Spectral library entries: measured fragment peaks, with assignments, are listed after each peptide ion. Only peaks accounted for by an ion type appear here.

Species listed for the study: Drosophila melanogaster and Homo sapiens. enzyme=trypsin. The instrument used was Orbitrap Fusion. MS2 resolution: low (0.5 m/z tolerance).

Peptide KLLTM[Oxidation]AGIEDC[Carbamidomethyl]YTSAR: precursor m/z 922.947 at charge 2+
175.06 333 y1
224.09 374 b2-H2O
337.09 277 b3-H2O
338.14 302 b3-NH3
355.31 705 b3
438.10 325 b4-H2O
674.29 398 b6
695.37 321 y12(2+)
736.76 398 y13-H2O(2+)
745.81 464 y13(2+)
757.12 853 y6
758.02 526 y6 M+1
802.08 426 y14(2+)
816.26 311 a8
872.23 401 y7
914.00 999 parent-H2O(2+)
1001.02 607 y8
1114.33 298 y9
1171.29 834 y10
1172.30 377 y10 M+1
ID confidence: very high

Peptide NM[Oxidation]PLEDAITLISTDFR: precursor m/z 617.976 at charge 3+
119.98 228 imm. F
234.06 177 a2
262.03 355 b2
322.14 999 y2
340.98 136 b3-H2O
437.22 257 y3
455.06 209 b4-NH3
472.09 237 b4
477.18 135 y8(2+)
492.37 458 b9-H2O(2+)
501.49 751 b9(2+)
538.17 216 y4
601.08 178 b5
625.15 958 y5
626.09 236 y5 M+1
738.26 773 y6
739.23 286 y6 M+1
769.19 157 b7-H2O
787.13 397 b7
851.36 187 y7
952.28 406 y8
ID confidence: very high

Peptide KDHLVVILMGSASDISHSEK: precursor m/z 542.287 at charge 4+
147.14 146 y1
276.16 140 y2
297.34 174 b5(2+)
346.90 418 b6(2+)
363.22 212 y3
381.23 133 b3
403.31 374 b7(2+)
451.63 168 y8(2+) or b13(3+)
459.92 427 b8(2+)
487.42 283 y9(2+)
494.21 206 b4
500.23 166 y4
530.91 270 y10(2+)
559.33 999 y11(2+)
587.25 385 y5
588.30 177 y5 M+1
593.28 399 b5
594.30 162 b5 M+1
624.91 825 y12(2+)
681.46 316 y13(2+)
692.35 598 b6
693.31 316 b6 M+1
700.34 270 y6
805.40 530 b7
806.39 309 b7 M+1
815.34 230 y7
902.31 484 y8
903.34 216 y8 M+1
918.45 197 b8
919.48 141 b8 M+1
973.35 191 y9
974.36 127 y9 M+1
1117.43 334 y11
1118.43 186 y11 M+1
ID confidence: very high